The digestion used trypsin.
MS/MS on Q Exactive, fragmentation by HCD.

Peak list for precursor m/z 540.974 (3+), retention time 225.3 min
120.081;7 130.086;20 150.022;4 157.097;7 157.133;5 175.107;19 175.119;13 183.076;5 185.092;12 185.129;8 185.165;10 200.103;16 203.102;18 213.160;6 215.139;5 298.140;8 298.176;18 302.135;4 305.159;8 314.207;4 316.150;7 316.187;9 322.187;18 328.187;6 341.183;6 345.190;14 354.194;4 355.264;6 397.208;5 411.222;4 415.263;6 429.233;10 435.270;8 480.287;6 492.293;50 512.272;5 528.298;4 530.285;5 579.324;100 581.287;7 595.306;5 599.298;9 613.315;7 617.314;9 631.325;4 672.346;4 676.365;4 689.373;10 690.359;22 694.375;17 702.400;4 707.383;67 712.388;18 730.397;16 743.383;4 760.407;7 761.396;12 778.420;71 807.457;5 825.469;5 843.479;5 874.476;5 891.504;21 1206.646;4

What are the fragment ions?
175.119 [y1 +R], 322.187 [y2 +F], 435.270 [y3 +I], 492.293 [y4 +G], 579.324 [y5 +S], 707.383 [y6 +Q], 354.194 [y6++], 778.420 [y7 +A], 891.504 [y8 +L], 1206.646 [y11 +DSL], 203.102 [b2 +TT], 316.187 [b3 +L], 530.285 [b5 +VD], 617.314 [b6 +S], 730.397 [b7 +L], 843.479 [b8 +L], 305.159 [y2-NH3], 689.373 [y6-H2O], 690.359 [y6-NH3], 345.190 [y6-H2O++], 760.407 [y7-H2O], 761.396 [y7-NH3], 874.476 [y8-NH3], 185.092 [b2-H2O], 298.176 [b3-H2O], 512.272 [b5-H2O], 599.298 [b6-H2O], 712.388 [b7-H2O], 825.469 [b8-H2O], 175.107 [a2], 702.400 [a7], 157.133 [int LA-CO], 185.129 [int LA], 185.165 [int LV-CO], 200.103 [int AQ], 213.160 [int LV], 215.139 [int TL], 298.140 [int DSL-H2O], 302.135 [int VDS], 314.207 [int TLV], 316.150 [int DSL], 328.187 [int LVD], 429.233 [int TLVD], 120.081 [imm. F]

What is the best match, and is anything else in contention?
TTLVDSLLAQSGIFR (prob. 90%)

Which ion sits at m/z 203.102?
Assignment for m/z 203.102: b2, i.e. the first 2 residues (TT), charge 1+.

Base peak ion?
The ion at m/z 579.324 is y5, corresponding to the last 5 residues (SGIFR), charge 1+.

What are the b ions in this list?
b2, b3, b5, b6, b7 and b8.

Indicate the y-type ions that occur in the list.
y1, y2, y3, y4, y5, y6, y7, y8 and y11.